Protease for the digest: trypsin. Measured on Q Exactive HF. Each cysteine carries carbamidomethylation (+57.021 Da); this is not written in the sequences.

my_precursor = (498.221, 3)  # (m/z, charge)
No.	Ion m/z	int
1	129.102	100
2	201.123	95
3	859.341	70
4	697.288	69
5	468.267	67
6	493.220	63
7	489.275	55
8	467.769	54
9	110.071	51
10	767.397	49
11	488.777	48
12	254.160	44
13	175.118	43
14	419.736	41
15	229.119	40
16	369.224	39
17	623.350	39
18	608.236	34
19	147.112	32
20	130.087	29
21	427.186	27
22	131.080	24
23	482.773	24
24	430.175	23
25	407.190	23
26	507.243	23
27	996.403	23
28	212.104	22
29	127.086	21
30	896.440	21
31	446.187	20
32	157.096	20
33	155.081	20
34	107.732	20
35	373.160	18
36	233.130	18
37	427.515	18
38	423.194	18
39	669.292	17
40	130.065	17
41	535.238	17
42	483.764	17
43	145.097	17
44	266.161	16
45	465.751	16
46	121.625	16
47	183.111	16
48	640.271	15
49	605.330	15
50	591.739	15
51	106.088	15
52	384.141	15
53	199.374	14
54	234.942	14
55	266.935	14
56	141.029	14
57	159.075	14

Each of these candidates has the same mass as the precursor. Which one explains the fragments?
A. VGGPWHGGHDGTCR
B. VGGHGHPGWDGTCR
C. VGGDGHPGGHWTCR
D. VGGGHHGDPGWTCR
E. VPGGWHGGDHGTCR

A fits best. Totals of matched b and y ions: 11 for A, 6 for B, 4 for C, 5 for D and 8 for E.

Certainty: secure, 99%
Interpreted peaks: y1 = 175.118, y4 = 493.220, y5 = 608.236, y6²⁺ = 373.160, y8 = 859.341, y8²⁺ = 430.175, y9 = 996.403, y10²⁺ = 591.739, y11²⁺ = 640.271, y12³⁺ = 446.187, y13²⁺ = 697.288, b2 = 157.096, a2 = 129.102, int. GGP = 212.104, int. PWHGG = 535.238, H immonium = 110.071